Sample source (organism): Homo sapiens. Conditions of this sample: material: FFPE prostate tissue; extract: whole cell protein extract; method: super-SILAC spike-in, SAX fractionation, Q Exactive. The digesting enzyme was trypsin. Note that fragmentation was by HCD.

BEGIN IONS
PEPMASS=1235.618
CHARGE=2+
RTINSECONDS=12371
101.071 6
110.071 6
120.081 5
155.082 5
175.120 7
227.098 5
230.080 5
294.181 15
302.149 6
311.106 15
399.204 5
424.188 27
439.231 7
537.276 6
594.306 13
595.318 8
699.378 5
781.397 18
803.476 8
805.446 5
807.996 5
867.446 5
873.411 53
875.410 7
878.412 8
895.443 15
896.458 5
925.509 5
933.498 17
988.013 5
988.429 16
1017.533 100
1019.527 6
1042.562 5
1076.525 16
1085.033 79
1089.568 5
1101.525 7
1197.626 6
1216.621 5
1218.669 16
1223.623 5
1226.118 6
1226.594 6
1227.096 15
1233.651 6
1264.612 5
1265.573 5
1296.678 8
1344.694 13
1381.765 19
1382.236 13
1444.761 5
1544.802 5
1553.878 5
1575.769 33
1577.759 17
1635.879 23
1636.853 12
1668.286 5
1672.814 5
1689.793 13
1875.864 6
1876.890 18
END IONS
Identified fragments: {"175.120": "y1", "873.411": "y6", "988.429": "y7", "1101.525": "y8", "1575.769": "y12", "1689.793": "y13", "1875.864": "y14", "1085.033": "y17^2", "155.082": "b2", "302.149": "b3", "399.204": "b4", "595.318": "b6", "781.397": "b7", "895.443": "b8", "1672.814": "y13-NH3", "1076.525": "y17-NH3^2", "878.412": "b8-NH3", "867.446": "a8", "1226.594": "precursor-H2O^2", "1227.096": "precursor-NH3^2", "294.181": "internal PPV", "439.231": "internal PFPP", "110.071": "imm. H", "120.081": "imm. F"}
Proposed sequence: GPFPPVWNPITYLDHNNFWR
Match confidence: almost certain
Explained intensity: 44%
Cleavages seen: 10 of 19
Protein match: Amine oxidase [flavin-containing] B (MAOB, P27338)
Location: 101-120
Organism: Homo sapiens
Measured neutral mass: 2469.221 Da